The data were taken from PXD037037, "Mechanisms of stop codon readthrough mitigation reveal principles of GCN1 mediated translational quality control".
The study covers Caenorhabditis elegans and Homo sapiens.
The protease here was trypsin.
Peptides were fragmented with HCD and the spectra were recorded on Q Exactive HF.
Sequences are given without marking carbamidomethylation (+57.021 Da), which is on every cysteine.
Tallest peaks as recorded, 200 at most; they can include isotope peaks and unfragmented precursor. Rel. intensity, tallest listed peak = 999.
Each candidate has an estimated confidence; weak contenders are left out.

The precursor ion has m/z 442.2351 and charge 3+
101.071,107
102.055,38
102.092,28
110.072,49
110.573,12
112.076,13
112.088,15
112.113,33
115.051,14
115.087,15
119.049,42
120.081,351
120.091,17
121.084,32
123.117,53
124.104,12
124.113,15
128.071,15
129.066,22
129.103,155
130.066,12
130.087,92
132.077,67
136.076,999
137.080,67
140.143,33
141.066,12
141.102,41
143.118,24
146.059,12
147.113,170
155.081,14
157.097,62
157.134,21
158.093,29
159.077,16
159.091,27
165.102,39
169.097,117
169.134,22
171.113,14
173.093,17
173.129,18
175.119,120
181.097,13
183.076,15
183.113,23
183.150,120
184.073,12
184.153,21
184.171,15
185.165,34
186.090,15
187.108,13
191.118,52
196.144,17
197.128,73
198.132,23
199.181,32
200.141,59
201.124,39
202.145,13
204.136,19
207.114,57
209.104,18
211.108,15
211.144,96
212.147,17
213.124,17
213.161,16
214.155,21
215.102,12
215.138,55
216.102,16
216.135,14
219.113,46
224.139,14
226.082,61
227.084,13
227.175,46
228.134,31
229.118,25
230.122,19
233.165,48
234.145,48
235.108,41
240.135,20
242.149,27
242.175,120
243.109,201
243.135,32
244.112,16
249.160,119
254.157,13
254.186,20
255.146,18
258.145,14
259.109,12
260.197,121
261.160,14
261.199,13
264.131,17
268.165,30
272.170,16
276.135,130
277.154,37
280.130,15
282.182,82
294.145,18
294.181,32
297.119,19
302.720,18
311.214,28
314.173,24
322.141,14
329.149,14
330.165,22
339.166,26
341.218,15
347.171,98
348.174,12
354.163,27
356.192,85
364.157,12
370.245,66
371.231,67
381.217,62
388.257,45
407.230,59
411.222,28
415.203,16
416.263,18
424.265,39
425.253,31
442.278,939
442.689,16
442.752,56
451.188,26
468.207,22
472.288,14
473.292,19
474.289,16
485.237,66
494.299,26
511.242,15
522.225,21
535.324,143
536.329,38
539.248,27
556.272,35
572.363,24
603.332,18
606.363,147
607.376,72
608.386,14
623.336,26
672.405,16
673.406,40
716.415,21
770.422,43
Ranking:
1. NQLEAYAFQIK - 99%
Modified residues: none | Molecular formula: C61H93N15O18 | Monoisotopic mass: 1323.6823 Da | Share of listed intensity explained: 46% | Organism: Caenorhabditis elegans | Order not shown by the fragments: N1-Q2
Peak assignments:
ion	m/z
immonium Y	136.076
immonium F	120.081
b2	243.109
y1	147.113
y1-H2O	129.103
y5	606.363
y4	535.324
internal-FQ	276.135
y2	260.197
immonium Q	101.071
internal-AFQ	347.171
y1-NH3	130.087
b3	356.192
immonium Y iso1	137.080
y3-NH3	371.231
y3-H2O	370.245
b4	485.237
b2-NH3	226.082
internal-AY-CO	207.114
internal-LE-CO	215.138
internal-AF-CO	191.118
internal-AF	219.113
y3	388.257
internal-AY	235.108
y4 iso1	536.329
immonium E	102.055
b5	556.272
immonium F iso1	121.084
internal-LE	243.135
y4++	268.165
b5-NH3	539.248
internal-QL	242.149
b3-NH3	339.166
internal-LEA	314.173
b4-NH3	468.207
internal-QL-CO	214.155
b2 iso1	244.112
b2-NH3 iso1	227.084
y2 iso1	261.199
internal-AFQ iso1	348.174